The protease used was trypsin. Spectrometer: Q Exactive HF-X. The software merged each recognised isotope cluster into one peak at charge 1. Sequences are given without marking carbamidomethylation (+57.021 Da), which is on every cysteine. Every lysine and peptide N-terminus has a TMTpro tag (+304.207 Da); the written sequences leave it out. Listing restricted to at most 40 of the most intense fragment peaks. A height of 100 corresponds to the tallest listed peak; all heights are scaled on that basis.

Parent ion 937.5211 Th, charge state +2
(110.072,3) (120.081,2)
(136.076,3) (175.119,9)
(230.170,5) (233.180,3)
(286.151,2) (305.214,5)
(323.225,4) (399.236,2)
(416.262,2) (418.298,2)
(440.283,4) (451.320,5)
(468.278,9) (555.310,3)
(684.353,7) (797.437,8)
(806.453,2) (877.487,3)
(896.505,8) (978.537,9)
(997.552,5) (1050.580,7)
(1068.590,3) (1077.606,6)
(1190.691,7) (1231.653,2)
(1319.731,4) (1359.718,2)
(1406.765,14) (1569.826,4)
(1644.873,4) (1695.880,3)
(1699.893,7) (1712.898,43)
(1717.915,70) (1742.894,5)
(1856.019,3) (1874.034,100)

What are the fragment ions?
136.08 -> immonium Y; 175.12 -> y1; 286.15 -> y2-NH3; 305.21 -> tag ion; 399.24 -> y3-NH3; 416.26 -> y3; 440.28 -> a1; 468.28 -> b1; 555.31 -> b2; 684.35 -> b3; 797.44 -> b4; 806.45 -> y6; 877.49 -> y7; 896.51 -> b5; 978.54 -> y8; 997.55 -> b6; 1050.58 -> b7-H2O; 1068.59 -> b7; 1077.61 -> y9; 1190.69 -> y10; 1231.65 -> b8; 1319.73 -> y11; 1359.72 -> b9; 1406.77 -> y12; 1874.03 -> parent

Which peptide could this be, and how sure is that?
YSELVTAYQVLQR
Conf.: 99%